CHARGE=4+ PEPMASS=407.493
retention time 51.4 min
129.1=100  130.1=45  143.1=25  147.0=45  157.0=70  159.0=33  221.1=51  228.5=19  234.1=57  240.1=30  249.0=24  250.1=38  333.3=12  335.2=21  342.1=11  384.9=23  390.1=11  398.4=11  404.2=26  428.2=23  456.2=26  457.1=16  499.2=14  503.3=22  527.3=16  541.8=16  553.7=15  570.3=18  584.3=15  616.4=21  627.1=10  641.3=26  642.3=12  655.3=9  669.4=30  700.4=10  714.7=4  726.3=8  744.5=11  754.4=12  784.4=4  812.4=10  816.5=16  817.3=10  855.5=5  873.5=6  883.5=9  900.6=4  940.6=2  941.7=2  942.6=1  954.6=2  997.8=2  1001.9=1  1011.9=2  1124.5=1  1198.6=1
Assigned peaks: 147.0 -> y1 | 234.1 -> y2 | 404.2 -> y4 | 503.3 -> y5 | 616.4 -> y6 | 744.5 -> y7 | 873.5 -> y8 | 456.2 -> b4 | 228.5 -> b4^2 | 527.3 -> b5 | 584.3 -> b6 | 641.3 -> b7 | 754.4 -> b8 | 883.5 -> b9 | 129.1 -> y1-18 | 855.5 -> y8-18 | 541.8 -> y11-18^2 | 553.7 -> b11-18^2 | 157.0 -> a2 | 499.2 -> a5 | 428.2 -> a4 or y8-18^2 | 642.3 -> b7 iso1
Suggested sequence: ALRDAGGIEKLVGISK
How sure: very strong, 99%
Chemical formula: C71H127N21O22
Matched intensity: 53%
Protein match: Catenin delta-2 (Ctnnd2, O35927)
Residues: 1002-1017
Observed mass: 1625.943 Da
Order taken from the database: A1-D4, G13-I14

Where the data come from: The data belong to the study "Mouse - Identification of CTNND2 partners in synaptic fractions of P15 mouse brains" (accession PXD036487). Species: Mus musculus. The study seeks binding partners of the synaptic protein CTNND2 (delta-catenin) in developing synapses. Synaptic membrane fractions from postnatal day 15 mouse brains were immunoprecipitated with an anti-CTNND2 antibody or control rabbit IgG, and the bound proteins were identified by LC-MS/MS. Conditions of this sample: strain: Swiss; material: brain synaptic membrane fraction; time: postnatal day 15. Proteins were subjected to digestion with trypsin. Recorded with HCD fragmentation (instrument: Orbitrap Fusion). Fragment masses are of low resolution, good to about 0.5 m/z.